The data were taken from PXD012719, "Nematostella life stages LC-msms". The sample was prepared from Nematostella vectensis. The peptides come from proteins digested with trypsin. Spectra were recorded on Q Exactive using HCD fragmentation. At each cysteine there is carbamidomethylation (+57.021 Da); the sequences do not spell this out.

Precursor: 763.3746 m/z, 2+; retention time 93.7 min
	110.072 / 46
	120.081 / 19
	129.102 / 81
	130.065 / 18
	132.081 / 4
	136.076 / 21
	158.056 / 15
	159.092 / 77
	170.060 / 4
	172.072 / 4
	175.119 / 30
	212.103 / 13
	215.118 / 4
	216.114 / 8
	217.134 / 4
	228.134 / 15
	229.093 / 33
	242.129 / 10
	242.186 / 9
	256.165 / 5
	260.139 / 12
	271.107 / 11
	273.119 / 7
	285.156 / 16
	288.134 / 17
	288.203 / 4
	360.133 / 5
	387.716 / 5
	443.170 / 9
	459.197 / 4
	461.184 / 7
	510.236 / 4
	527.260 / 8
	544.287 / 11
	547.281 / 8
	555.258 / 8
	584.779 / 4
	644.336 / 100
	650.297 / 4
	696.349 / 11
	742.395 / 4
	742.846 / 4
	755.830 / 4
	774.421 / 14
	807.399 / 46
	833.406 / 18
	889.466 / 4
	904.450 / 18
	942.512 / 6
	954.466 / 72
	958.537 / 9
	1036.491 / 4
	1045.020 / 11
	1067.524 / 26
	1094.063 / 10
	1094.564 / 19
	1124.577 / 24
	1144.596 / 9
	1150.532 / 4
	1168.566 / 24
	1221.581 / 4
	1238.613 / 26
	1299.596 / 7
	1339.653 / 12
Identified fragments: 175.119 = y1 | 547.281 = y5 | 644.336 = y6 | 807.399 = y7 | 954.466 = y8 | 1124.577 = y10 | 1238.613 = y11 | 1339.653 = y12 | 288.134 = b2 | 459.197 = b4 | 1036.491 = b9 | 1221.581 = y11-NH3 | 555.258 = b5-NH3 | 260.139 = a2 | 172.072 = int. NG | 273.119 = int. TNG | 285.156 = int. NGL | 120.081 = immonium F | 136.076 = immonium Y | 159.092 = immonium W
Assignment: WTNGLFYPGSVER
How sure: 0.99
Formula: C71H100N18O20
Theoretical neutral mass: 1524.7361 Da
Error: -1.0 ppm
Explained intensity: 49%
Cleavages seen: 10 of 12
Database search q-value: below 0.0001
From protein: Tudor domain-containing protein (NEMVEDRAFT_v1g248415, A7T0X8)
Order not fixed by the main ion series: S10-E12